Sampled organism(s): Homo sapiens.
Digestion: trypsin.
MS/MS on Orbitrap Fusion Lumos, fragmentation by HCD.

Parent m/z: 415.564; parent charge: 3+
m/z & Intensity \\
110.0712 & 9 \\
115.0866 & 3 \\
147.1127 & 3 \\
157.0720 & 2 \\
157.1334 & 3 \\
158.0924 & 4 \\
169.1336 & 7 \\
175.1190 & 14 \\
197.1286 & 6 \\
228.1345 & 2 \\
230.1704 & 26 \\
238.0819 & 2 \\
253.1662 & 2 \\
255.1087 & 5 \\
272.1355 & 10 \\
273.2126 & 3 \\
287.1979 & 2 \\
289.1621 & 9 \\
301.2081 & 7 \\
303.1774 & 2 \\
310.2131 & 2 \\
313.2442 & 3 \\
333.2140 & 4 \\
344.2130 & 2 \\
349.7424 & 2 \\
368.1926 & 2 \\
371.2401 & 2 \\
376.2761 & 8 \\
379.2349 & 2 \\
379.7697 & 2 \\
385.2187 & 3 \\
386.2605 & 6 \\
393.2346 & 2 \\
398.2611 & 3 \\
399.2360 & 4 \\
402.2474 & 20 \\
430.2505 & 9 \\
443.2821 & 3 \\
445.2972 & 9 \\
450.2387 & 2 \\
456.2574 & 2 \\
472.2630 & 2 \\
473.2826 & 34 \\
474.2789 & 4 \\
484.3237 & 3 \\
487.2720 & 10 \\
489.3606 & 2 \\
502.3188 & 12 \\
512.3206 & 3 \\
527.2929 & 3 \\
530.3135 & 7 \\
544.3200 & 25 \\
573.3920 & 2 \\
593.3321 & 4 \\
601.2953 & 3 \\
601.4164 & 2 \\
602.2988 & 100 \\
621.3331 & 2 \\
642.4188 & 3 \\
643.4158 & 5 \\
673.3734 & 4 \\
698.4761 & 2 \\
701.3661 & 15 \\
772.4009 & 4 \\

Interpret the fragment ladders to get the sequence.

The precursor sits at m/z 415.564 with charge 3+, so the neutral mass is 1243.670 Da.

For the y series, read from the C-terminus and start from water plus a proton (19.018):
y1 175.1190: +156.1012 = R
y2 289.1621: +114.0431 = N
y3 402.2474: +113.0853 = L/I
y4 473.2826: +71.0352 = A
y5 544.3200: +71.0374 = A
Gap between the last y ion and the whole peptide (MH+): 700.36 = an open gap

Beginning at a proton (1.007), read the b ions from the N-terminus:
b1 301.2081: +300.2008 = A with the terminal +229.16
b2 430.2505: +129.0424 = E
b3 487.2720: +57.0215 = G
b4 602.2988: +115.0268 = D
b5 701.3661: +99.0673 = V
b6 772.4009: +71.0348 = A

Peptide match (tmt)-AEGDVAALNR; calc. mass 1243.672 Da. Caveat: nothing in these steps tells L from I.

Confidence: 99%
Fragment ions: 158.09 y1-NH3+, 175.12 y1+, 228.13 LN internal, 230.17 tag ion, 272.14 y2-NH3+, 273.21 a1+, 289.16 y2+, 301.21 b1+, 385.22 y3-NH3+, 402.25 y3+, 430.25 b2+, 456.26 y4-NH3+, 473.28 y4+, 487.27 b3+, 527.29 y5-NH3+, 544.32 y5+, 602.30 b4+, 673.37 a5+, 701.37 b5+, 772.40 b6+